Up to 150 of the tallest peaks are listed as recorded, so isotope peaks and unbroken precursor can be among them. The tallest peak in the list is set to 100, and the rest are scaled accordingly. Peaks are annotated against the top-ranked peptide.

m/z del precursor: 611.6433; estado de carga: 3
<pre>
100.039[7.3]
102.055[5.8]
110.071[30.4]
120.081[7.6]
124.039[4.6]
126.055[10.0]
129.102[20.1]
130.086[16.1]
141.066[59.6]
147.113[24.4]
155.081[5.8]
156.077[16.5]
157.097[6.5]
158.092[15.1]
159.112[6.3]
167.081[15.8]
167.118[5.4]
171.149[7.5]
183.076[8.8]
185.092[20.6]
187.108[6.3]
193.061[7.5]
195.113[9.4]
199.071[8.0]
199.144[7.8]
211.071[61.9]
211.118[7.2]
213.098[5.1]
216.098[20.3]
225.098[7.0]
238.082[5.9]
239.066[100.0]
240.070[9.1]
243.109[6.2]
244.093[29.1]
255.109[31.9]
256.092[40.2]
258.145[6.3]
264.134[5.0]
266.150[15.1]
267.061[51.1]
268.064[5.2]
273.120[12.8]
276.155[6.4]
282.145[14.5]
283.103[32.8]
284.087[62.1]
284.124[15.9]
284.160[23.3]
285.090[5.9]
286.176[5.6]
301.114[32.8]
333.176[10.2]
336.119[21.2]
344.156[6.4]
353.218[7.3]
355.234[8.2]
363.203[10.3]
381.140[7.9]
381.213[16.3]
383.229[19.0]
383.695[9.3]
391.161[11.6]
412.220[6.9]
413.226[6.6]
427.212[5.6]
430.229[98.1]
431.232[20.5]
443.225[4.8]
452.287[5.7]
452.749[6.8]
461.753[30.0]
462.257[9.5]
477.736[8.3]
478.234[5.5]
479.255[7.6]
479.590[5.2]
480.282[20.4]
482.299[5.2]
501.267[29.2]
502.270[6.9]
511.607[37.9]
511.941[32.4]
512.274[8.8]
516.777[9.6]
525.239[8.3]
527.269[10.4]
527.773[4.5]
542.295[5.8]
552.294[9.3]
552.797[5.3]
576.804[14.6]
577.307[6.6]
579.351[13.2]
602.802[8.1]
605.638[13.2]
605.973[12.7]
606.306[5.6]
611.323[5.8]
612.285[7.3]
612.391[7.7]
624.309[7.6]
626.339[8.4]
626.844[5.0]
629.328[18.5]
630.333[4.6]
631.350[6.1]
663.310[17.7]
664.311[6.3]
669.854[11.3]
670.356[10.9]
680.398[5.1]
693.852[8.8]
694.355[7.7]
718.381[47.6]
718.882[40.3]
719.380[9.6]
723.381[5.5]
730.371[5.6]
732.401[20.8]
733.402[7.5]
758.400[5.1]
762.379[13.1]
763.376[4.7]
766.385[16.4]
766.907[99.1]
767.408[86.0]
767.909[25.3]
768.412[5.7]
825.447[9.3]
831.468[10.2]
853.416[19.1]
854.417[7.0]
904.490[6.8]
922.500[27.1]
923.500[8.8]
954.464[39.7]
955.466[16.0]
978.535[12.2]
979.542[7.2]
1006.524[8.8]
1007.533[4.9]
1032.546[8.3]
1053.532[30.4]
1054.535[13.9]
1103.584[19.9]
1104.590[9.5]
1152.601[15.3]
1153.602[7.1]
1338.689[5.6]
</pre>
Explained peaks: 147.11 [y1 +K] | 276.16 [y2 +E] | 333.18 [y3 +G] | 430.23 [y4 +P] | 501.27 [y5 +A] | 629.33 [y6 +Q] | 766.39 [y7 +H] | 383.70 [y7^2+] | 853.42 [y8 +S] | 427.21 [y8^2+] | 954.46 [y9 +T] | 477.74 [y9^2+] | 1053.53 [y10 +V] | 527.27 [y10^2+] | 1152.60 [y11 +V] | 576.80 [y11^2+] | 626.34 [y12^2+ +V] | 1338.69 [y13 +S] | 669.85 [y13^2+] | 718.38 [y14^2+ +P] | 479.26 [y14^3+] | 766.91 [y15^2+ +P] | 511.61 [y15^3+] | 301.11 [b2 +QD[Carbamidomethyl]] | 602.80 [b11^2+] | 129.10 [y1-H2O] | 130.09 [y1-NH3] | 258.15 [y2-H2O] | 412.22 [y4-H2O] | 758.40 [y15-NH3^2+] | 283.10 [b2-H2O] | 284.09 [b2-NH3] | 381.14 [b3-NH3] | 663.31 [b6-H2O] | 762.38 [b7-H2O] | 273.12 [a2] | 605.64 [prec-H2O^3+] | 155.08 [int. PG] | 157.10 [int. PS-CO] | 159.11 [int. SV-CO] | 167.08 [int. PS-H2O] | 167.12 [int. PP-CO] | 171.15 [int. VV-CO] | 185.09 [int. PS] | 187.11 [int. SV] | 195.11 [int. PP] | 199.14 [int. VV] | 225.10 [int. SH] | 264.13 [int. PPS-H2O] | 266.15 [int. PSV-H2O] | 282.15 [int. PPS] | 284.12 [int. PGE] | 284.16 [int. PSV] | 286.18 [int. SVV] | 381.21 [int. PPSV] | 383.23 [int. PSVV] | 480.28 [int. PPSVV] | 482.30 [int. PSVVV] | 579.35 [int. PPSVVV] | 102.06 [imm(E)] | 110.07 [imm(H)] | 285.09 [b2-NH3 isotope] | 431.23 [y4 isotope] | 478.23 [y9^2+ isotope] | 479.59 [y14^3+ isotope] | 502.27 [y5 isotope] | 511.94 [y15^3+ isotope] | 512.27 [y15^3+ 2nd isotope] | 527.77 [y10^2+ isotope] | 577.31 [y11^2+ isotope] | 605.97 [prec-H2O^3+ isotope] | 606.31 [prec-H2O^3+ 2nd isotope] | 626.84 [y12^2+ isotope] | 630.33 [y6 isotope] | 664.31 [b6-H2O isotope] | 670.36 [y13^2+ isotope] | 718.88 [y14^2+ isotope] | 719.38 [y14^2+ 2nd isotope] | 763.38 [b7-H2O isotope] | 767.41 [y15^2+ isotope] | 767.91 [y15^2+ 2nd isotope] | 768.41 [y15^2+ 3rd isotope] | 854.42 [y8 isotope] | 955.47 [y9 isotope] | 1054.54 [y10 isotope] | 1153.60 [y11 isotope]
Peptide matches: {"QD[Carbamidomethyl]PPSVVVTSHQAPGEK": "35%", "[Carbamidomethyl]-QDPPSVVVTSHQAPGEK": "30%"}
Measured neutral mass: 1831.908 Da

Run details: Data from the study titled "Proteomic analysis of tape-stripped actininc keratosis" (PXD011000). Origin (species): Homo sapiens. Sample conditions: material: skin stratum corneum (tape strip); clinical group: actinic keratosis lesion. The proteins had been digested by trypsin. These are HCD spectra acquired on Q Exactive.